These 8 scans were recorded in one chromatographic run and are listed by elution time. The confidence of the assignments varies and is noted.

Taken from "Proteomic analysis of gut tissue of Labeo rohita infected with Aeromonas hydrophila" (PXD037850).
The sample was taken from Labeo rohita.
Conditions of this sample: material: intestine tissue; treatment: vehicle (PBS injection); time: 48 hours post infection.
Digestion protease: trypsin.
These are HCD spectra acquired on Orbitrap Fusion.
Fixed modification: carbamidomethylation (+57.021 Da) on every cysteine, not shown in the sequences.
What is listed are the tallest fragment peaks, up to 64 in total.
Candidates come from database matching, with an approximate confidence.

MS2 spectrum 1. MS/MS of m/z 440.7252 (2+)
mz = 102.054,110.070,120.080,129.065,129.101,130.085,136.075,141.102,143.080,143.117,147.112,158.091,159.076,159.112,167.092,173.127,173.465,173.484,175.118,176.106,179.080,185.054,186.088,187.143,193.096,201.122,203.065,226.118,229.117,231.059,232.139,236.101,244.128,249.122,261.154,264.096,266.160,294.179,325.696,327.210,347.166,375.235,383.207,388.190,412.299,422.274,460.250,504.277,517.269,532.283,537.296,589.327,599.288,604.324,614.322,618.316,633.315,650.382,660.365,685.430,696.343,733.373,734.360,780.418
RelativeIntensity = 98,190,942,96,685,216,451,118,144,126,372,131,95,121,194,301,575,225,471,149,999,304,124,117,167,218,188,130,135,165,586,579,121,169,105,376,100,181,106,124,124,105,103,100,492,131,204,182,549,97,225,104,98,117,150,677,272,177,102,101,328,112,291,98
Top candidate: DDLDKFK
Posterior probability: 90%
Modifications: none; Elemental formula: C39H61N9O14; Share of listed intensity explained: 22%; Bonds covered: 6 of 6; Neutral mass: 879.436 Da; Order not fixed by the main ion series: none
Peak assignments:
- Imm-F, 120.080
- y1-H2O, 129.101
- y1-NH3, 130.085
- y1, 147.112
- a2, 203.065
- b2, 231.059
- y2, 294.179
- y5²⁺, 325.696
- y6²⁺, 383.207
- y3, 422.274
- y4, 537.296
- y5, 650.382

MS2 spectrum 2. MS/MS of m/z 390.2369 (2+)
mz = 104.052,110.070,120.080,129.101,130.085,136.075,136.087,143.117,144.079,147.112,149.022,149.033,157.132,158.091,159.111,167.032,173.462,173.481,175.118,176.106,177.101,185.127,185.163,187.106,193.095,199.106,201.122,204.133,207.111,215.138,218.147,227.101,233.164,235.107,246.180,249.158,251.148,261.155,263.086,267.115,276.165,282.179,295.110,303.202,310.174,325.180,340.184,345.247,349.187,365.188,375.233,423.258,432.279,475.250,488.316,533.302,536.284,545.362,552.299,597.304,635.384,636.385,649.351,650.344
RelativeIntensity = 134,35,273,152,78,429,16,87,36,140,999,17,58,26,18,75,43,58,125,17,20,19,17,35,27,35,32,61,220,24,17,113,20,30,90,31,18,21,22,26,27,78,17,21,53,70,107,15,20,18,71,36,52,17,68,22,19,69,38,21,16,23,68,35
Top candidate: AYLSVVK
Posterior probability: 80%
Neutral mass: 778.459 Da
Peak assignments:
- y1-H2O, 129.101
- y1-NH3, 130.085
- Imm-Y, 136.075
- y1, 147.112
- a2, 207.111
- b2, 235.107
- y2, 246.180
- y3, 345.247
- y4, 432.279
- y5, 545.362

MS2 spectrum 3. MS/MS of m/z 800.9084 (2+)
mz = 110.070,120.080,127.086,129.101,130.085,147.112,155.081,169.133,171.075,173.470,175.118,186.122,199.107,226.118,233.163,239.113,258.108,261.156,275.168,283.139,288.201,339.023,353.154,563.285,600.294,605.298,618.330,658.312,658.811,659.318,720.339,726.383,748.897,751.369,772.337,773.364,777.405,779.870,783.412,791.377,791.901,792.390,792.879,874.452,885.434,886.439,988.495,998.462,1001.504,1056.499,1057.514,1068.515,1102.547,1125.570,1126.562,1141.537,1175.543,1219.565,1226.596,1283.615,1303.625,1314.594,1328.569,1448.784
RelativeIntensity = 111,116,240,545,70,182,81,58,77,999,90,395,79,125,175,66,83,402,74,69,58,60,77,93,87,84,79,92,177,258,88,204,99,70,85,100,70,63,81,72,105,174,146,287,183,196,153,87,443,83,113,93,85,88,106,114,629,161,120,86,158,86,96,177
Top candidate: TPVSNTPQASPAFQR
Posterior probability: 80%
Neutral mass: 1599.802 Da
Peak assignments:
- Imm-F, 120.080
- y1, 175.118
- b2, 199.107
- b6, 600.294
- y5, 618.330
- parent-H2O²⁺, 791.901
- parent-NH3²⁺, 792.390
- y8-H2O, 886.439
- y9, 1001.504
- y10, 1102.547
- y12, 1303.625

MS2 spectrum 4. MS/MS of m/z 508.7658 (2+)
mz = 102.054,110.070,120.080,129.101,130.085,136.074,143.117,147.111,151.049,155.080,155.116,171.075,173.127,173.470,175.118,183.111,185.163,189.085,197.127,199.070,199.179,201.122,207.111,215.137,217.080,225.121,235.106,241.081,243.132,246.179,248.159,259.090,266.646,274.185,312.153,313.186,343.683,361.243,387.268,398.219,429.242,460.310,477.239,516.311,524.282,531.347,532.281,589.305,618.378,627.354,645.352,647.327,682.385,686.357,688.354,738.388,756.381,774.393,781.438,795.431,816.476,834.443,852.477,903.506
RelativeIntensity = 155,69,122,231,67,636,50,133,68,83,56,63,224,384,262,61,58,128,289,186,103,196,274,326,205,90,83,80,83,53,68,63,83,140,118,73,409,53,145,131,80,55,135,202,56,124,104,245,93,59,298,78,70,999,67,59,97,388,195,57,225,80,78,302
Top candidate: ELEEELVR
Posterior probability: 98%
Modifications: none; Elemental formula: C43H73N11O17; Share of listed intensity explained: 21%; Bonds covered: 6 of 7; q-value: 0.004; Protein match: Plectin (ROHU_003979, A0A498NRH8); Protein's organism: Labeo rohita; Neutral mass: 1015.517 Da; Order not fixed by the main ion series: E1-L2
Peak assignments:
- a1, 102.054
- y1, 175.118
- a2, 215.137
- b2-H2O, 225.121
- b2, 243.132
- y2, 274.185
- y3, 387.268
- y4, 516.311
- y5, 645.352
- y6-H2O, 756.381
- y6, 774.393
Probably mixed in: LSEGVATLVK, 2+, precursor 508.80. Ions: y1 147.111, b2 201.122, y2 246.179, y4 460.310, y5 531.347, y8 816.476, y9 903.506

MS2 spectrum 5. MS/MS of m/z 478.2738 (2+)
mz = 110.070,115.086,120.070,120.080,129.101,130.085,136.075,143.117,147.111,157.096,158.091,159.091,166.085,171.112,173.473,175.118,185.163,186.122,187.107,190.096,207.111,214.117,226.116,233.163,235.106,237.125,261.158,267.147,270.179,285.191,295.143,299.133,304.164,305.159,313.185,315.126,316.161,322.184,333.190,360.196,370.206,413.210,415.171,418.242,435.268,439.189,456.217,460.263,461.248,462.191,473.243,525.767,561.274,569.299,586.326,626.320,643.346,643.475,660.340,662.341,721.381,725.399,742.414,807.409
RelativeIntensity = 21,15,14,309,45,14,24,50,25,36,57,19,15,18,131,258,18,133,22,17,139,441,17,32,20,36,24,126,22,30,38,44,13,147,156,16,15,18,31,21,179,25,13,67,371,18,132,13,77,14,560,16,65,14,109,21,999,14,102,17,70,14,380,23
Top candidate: no confident match
Neutral mass: 954.533 Da

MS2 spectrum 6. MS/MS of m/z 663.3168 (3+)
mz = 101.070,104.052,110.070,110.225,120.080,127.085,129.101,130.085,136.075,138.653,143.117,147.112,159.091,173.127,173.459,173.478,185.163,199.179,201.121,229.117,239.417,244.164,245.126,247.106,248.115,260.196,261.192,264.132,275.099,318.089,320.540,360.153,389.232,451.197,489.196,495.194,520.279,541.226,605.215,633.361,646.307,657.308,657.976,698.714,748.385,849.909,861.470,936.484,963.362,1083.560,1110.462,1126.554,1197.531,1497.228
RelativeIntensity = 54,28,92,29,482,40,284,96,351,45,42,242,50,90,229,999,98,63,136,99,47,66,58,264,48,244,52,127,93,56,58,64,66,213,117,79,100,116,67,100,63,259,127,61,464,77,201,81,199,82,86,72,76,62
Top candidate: QYDSEKDNFIDLMELK
Posterior probability: 90%
Modifications: none; Elemental formula: C87H134N20O31S; Share of listed intensity explained: 51%; Bonds covered: 7 of 15; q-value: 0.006; Protein match: EF-hand domain-containing D2 (ROHU_018490, A0A498LP25); Protein's organism: Labeo rohita; Neutral mass: 1986.929 Da; Order not fixed by the main ion series: Q1-F9
Peak assignments:
- a1, 101.070
- Imm-M, 104.052
- Imm-F, 120.080
- y1-H2O, 129.101
- y1-NH3, 130.085
- Imm-Y, 136.075
- y1, 147.112
- int(ID-CO), 201.121
- int(ID), 229.117
- y2, 260.196
- a2, 264.132
- b2-NH3, 275.099
- y3, 389.232
- int(DLME), 489.196
- y4, 520.279
- b5-H2O, 605.215
- y5, 633.361
- parent-H2O³⁺, 657.308
- y6, 748.385
- y7, 861.470
- b8-NH3, 963.362

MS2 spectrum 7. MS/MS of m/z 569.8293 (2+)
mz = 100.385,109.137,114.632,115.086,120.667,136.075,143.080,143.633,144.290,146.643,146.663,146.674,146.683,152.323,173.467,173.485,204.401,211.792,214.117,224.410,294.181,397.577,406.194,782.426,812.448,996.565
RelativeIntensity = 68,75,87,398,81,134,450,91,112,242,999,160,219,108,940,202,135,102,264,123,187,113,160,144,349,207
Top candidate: unassigned
Neutral mass: 1137.644 Da

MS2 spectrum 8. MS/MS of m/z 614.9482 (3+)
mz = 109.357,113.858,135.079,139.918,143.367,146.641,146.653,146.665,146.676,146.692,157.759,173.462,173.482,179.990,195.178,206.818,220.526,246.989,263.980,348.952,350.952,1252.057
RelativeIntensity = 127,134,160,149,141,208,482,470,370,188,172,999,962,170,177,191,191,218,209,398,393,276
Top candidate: no confident match
Neutral mass: 1841.823 Da